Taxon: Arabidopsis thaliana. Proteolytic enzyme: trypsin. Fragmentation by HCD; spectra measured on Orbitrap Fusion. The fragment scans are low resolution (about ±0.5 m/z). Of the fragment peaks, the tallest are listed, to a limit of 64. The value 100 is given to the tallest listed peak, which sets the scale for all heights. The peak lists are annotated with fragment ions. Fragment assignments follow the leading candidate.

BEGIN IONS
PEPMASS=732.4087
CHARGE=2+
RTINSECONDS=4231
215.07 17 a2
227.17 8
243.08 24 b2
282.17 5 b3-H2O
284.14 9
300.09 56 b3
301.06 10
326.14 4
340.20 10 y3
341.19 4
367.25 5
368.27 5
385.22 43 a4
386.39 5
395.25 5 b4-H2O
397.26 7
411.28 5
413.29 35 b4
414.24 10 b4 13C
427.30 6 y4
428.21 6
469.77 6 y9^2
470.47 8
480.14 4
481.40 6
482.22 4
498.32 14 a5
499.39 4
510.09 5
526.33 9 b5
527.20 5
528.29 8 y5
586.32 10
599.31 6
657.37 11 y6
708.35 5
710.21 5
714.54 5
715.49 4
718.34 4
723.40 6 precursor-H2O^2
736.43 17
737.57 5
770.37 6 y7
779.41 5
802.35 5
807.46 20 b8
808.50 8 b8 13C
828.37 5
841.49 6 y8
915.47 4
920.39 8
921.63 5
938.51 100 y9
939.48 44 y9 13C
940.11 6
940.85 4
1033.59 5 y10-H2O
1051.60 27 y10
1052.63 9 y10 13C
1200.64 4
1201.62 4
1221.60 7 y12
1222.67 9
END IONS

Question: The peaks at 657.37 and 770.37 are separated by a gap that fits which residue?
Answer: gap=113.00; residue=leucine or isoleucine (L/I); residue mass=113.08

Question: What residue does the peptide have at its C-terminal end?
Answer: Leucine or isoleucine (L/I).

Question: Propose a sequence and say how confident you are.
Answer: LEGIIPALETSHAL
Reliability: 0.99

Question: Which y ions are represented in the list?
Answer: y3, y4, y5, y6, y7, y8, y9, y10 and y12.

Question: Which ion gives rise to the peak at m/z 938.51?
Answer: mz=938.51; ion=y9; description=the last 9 residues (PALETSHAL), charge 1+

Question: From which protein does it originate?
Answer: Tryptophan synthase beta chain 1, chloroplastic (TSB1, P14671), residues 420 to 433 (other genes whose proteins hold it: 10).

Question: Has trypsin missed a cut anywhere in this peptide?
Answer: Missed cleavages: none.